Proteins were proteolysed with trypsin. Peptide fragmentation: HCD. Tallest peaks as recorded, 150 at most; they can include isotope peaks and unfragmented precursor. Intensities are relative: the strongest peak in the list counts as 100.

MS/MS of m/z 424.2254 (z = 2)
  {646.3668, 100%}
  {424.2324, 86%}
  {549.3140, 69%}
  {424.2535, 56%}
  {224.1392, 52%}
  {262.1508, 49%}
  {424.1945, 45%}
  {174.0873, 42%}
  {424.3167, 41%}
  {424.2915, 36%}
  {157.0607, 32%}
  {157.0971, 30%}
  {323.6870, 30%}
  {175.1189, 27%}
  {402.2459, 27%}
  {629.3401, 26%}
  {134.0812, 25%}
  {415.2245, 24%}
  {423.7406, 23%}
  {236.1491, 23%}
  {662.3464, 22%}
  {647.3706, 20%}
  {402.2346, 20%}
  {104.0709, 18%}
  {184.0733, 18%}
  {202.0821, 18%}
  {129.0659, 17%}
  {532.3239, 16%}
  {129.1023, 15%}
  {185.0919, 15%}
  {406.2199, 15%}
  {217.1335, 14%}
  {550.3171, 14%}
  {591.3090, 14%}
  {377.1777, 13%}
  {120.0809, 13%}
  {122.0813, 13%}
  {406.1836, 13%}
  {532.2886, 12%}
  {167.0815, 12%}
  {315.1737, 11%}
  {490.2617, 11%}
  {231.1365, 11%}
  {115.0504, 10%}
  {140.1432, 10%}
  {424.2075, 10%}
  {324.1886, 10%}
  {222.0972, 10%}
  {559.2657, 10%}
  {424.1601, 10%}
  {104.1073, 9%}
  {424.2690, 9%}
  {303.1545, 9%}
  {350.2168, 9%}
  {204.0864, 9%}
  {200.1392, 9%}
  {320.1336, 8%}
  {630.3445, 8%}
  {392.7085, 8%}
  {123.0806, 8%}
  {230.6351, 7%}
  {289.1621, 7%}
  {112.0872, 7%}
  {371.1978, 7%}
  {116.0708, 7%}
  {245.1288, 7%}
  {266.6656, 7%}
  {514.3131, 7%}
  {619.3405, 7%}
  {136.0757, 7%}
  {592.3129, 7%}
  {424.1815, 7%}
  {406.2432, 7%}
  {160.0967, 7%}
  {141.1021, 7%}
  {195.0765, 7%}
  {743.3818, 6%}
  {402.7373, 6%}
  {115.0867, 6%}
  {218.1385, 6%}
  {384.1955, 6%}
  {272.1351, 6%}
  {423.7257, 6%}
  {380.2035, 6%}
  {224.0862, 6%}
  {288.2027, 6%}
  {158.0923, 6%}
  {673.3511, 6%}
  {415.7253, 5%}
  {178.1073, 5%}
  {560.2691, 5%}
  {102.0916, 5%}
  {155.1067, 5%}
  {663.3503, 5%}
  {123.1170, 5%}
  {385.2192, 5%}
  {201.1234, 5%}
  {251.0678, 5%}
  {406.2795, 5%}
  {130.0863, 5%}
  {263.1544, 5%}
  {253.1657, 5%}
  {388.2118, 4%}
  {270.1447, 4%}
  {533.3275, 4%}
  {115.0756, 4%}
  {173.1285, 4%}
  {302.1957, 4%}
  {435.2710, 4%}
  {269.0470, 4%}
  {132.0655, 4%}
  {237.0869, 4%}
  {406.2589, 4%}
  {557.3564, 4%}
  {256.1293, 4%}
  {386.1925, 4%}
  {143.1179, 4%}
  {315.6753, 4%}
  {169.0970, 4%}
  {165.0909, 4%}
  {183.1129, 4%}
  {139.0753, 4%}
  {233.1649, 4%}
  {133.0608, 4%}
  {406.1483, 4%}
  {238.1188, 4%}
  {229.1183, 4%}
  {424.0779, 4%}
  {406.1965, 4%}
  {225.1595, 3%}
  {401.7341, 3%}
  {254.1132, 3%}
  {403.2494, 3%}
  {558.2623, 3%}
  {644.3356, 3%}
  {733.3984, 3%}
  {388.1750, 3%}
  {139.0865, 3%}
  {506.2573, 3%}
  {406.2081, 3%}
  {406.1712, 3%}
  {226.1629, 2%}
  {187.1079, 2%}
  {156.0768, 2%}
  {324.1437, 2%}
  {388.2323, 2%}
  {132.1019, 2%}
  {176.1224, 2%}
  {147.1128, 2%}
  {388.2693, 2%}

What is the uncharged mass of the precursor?
Result 846.436 Da; calc: (m/z − 1.00728) × 2.

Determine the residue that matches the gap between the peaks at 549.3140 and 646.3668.
The spacing of 97.0528 matches proline (P), whose residue mass is 97.0528.

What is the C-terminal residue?
Asparagine [N].

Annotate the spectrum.
y1 = 133.0608 | y2 = 289.1621 | y3 = 402.2459 | y4 = 549.3140 | y5 = 646.3668 | y5^2+ = 323.6870 | y6 = 733.3984 | b2 = 202.0821 | y1-18 = 115.0504 | y2-17 = 272.1351 | y3-17 = 385.2192 | y4-17 = 532.2886 | y5-17 = 629.3401 | y5-17^2+ = 315.1737 | b2-18 = 184.0733 | a2 = 174.0873 | internal-PFLR = 514.3131 | immonium R-17 = 112.0872 | immonium F = 120.0809 | y5-17^2+ iso1 = 315.6753 | y5^2+ iso1 = 324.1886 | y3 iso1 = 403.2494 | y4 iso1 = 550.3171 | y5-17 iso1 = 630.3445 | y5 iso1 = 647.3706

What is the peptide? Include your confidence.
NSPFLRN (99%)

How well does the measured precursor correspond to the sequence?
Computed m/z 424.2247, giving +1.7 ppm error.

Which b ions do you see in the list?
b2.

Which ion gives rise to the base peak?
m/z 646.3668 is due to y5, that is, the last 5 residues (PFLRN), charge 1+.

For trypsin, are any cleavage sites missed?
1: after R6.